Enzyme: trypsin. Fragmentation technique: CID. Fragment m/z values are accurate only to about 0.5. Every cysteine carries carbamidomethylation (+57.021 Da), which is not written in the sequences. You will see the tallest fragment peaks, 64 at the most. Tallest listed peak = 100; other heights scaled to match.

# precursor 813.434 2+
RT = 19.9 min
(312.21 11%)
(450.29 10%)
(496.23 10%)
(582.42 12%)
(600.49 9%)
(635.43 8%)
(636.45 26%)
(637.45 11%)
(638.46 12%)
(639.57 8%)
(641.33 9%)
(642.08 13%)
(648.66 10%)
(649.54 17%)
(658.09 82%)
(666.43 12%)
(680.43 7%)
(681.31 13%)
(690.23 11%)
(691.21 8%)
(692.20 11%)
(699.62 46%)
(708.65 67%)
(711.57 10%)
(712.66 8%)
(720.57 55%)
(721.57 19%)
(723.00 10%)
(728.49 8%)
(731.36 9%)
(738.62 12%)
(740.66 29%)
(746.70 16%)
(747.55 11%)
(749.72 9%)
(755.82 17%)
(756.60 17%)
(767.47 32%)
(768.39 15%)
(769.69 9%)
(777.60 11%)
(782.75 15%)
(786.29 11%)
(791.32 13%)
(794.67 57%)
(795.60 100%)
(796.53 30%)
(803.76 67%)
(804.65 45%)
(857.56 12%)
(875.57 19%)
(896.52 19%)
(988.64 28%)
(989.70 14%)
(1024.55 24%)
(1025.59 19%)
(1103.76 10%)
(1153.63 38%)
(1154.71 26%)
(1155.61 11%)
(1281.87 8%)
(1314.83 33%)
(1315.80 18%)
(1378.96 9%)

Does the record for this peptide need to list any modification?
No.

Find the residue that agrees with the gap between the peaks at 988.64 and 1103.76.
The peaks are 115.12 apart, matching aspartate (D) with residue mass 115.03.

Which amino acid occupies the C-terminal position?
Lysine (K).

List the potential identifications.
PLTPNDIHNKTFTK [99%]

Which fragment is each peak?
- 312.21: b3
- 496.23: y4
- 638.46: b6
- 658.09: y11^2
- 699.62: y12-H2O^2
- 708.65: y12^2
- 738.62: y6
- 857.56: y7-H2O
- 875.57: y7
- 988.64: y8
- 989.70: y8 13C
- 1103.76: y9
- 1314.83: y11
- 1315.80: y11 13C
- 1378.96: b12

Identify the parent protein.
Septum site-determining protein DivIVA (divIVA, P71021), residues 2 to 15.

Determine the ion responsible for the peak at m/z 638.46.
At m/z 638.46 the ion is b6, which denotes the first 6 residues (PLTPND), charge 1+.